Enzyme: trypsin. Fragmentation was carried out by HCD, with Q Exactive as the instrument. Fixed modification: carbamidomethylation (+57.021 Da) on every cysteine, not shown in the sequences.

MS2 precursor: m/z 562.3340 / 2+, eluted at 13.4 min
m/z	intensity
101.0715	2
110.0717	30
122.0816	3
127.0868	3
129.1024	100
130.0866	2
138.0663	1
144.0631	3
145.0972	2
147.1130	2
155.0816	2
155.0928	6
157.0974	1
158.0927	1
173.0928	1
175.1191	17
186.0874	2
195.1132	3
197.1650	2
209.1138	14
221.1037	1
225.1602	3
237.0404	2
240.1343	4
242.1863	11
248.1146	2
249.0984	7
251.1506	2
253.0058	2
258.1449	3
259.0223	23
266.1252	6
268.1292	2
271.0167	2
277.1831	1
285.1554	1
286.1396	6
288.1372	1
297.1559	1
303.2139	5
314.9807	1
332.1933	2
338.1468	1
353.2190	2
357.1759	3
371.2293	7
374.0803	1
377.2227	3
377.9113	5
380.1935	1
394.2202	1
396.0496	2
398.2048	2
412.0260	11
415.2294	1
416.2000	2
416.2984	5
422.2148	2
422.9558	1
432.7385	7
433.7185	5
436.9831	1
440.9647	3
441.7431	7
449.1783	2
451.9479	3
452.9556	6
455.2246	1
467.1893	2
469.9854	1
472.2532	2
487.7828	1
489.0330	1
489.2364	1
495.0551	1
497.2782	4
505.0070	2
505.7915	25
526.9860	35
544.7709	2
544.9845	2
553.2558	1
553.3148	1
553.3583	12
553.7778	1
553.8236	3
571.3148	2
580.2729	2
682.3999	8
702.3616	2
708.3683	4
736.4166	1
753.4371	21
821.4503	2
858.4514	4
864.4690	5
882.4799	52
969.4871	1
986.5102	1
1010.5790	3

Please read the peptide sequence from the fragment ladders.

The neutral mass calculated from the precursor m/z 562.3340 and charge 2+ is 1122.653 Da.

y series | from C-terminus | start H2O + H+ (19.018):
y1 175.1191: +156.1013 = R
y2 303.2139: +128.0948 = K
y3 416.2984: +113.0845 = L/I
y4 553.3583: +137.0599 = H
y5 682.3999: +129.0416 = E
y6 753.4371: +71.0372 = A
y7 882.4799: +129.0428 = E
y8 1010.5790: +128.0991 = K
Gap between the last y ion and the whole peptide (MH+): 113.08 = L/I

Series: b; read from: N-terminus; start: a proton (1.007):
b2 242.1863: +241.1790 = perhaps K + L/I (order unknown)
b3 371.2293: +129.0430 = E
b5 571.3148: +200.0855 = perhaps A + E (order unknown)
b6 708.3683: +137.0535 = H
b7 821.4503: +113.0820 = L/I
Gap from the last b ion to MH+ - H2O: 284.20 = perhaps K + R (order unknown)

Match: LKEAEHIKR, calculated mass 1122.651 Da. These steps cannot tell L from I.

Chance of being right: 0.99
Fragment annotation:
* 110.0717 = H immonium
* 158.0927 = y1-NH3
* 175.1191 = y1
* 225.1602 = b2-NH3
* 240.1343 = int. KE-H2O
* 242.1863 = b2
* 251.1506 = int. HI
* 258.1449 = int. KE
* 277.1831 = y4++
* 303.2139 = y2
* 338.1468 = int. AEH
* 353.2190 = b3-H2O
* 371.2293 = b3
* 377.2227 = y6++
* 380.1935 = int. EHI
* 416.2984 = y3
* 432.7385 = y7-H2O++
* 441.7431 = y7++
* 467.1893 = int. EAEH
* 497.2782 = y8-NH3++
* 505.7915 = y8++
* 553.3583 = y4
* 553.8236 = precursor-NH3++
* 571.3148 = b5
* 682.3999 = y5
* 708.3683 = b6
* 736.4166 = y6-NH3
* 753.4371 = y6
* 821.4503 = b7
* 864.4690 = y7-H2O
* 882.4799 = y7
* 1010.5790 = y8